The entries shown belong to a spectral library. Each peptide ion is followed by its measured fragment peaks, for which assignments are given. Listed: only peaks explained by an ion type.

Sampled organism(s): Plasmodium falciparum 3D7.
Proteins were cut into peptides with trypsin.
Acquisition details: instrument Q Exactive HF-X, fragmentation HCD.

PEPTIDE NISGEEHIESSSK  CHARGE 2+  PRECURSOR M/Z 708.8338
> 110.072 8 (Imm-H);
> 129.103 22 (y1-18);
> 130.088 7 (y1-17);
> 147.113 10 (y1);
> 200.140 100 (a2);
> 228.134 27 (b2);
> 315.167 8 (b3);
> 408.214 8 (y4);
> 537.253 10 (y5);
> 595.272 9 (y11(2+));
> 787.403 12 (y7);
> 916.442 12 (y8);
> 1102.511 15 (y10);
> 1171.535 7 (y11-18);
> 1189.537 57 (y11)
Certainty: 99%

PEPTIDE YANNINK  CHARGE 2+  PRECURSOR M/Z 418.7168
> 84.082 12 (Imm-K-17);
> 86.097 7 (Imm-L/I);
> 129.103 21 (y1-18);
> 130.087 7 (y1-17);
> 136.076 100 (Imm-Y);
> 147.113 9 (y1);
> 207.113 31 (a2);
> 229.094 6 (int NN);
> 235.108 8 (b2);
> 261.155 12 (y2);
> 374.238 4 (y3);
> 585.307 4 (y5-17);
> 602.331 13 (y5);
> 656.344 3 (y6-17);
> 673.366 13 (y6)
Certainty: 99%

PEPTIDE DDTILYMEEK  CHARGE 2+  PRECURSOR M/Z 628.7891
> 129.103 55 (y1-18);
> 136.076 72 (Imm-Y);
> 203.067 27 (a2);
> 231.062 59 (b2);
> 258.145 26 (y2-18);
> 276.155 25 (y2);
> 304.115 15 (a3);
> 314.098 67 (b3-18);
> 332.109 70 (b3);
> 387.187 23 (y3-18);
> 405.197 14 (y3);
> 424.156 9 (int YME);
> 427.179 24 (b4-18);
> 445.194 12 (b4);
> 536.240 30 (y4);
> 699.303 58 (y5);
> 812.388 100 (y6);
> 925.472 19 (y7);
> 1026.512 10 (y8)
Certainty: 99%

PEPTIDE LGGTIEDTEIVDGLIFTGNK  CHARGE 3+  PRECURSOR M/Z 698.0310
> 147.113 14 (y1);
> 171.114 15 (b2);
> 198.087 17 (int GGT-18);
> 216.098 13 (int GGT);
> 261.157 26 (y2);
> 286.142 21 (int DGL);
> 311.171 27 (b4-18);
> 318.178 31 (y3);
> 419.225 52 (y4);
> 566.294 100 (y5);
> 679.381 64 (y6);
> 686.335 17 (b7);
> 792.460 18 (y7);
> 849.480 49 (y8);
> 898.409 39 (b9-18);
> 916.422 55 (b9);
> 964.506 76 (y9);
> 1011.503 20 (b10-18);
> 1029.494 29 (b10);
> 1063.572 22 (y10)
Certainty: 99%

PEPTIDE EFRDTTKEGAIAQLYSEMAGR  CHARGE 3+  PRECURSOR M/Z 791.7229
> 175.119 14 (y1);
> 313.188 8 (int IAQ);
> 315.166 8 (int KEG);
> 386.203 12 (int KEGA);
> 434.220 19 (y4);
> 563.264 12 (y5);
> 610.815 19 (y11-18(2+));
> 649.296 9 (b5);
> 650.290 35 (y6);
> 813.358 100 (y7);
> 861.409 17 (b7-17);
> 926.443 50 (y8);
> 1037.476 12 (y9-17);
> 1054.502 43 (y9);
> 1125.539 71 (y10);
> 1135.538 10 (b10)
Certainty: 99%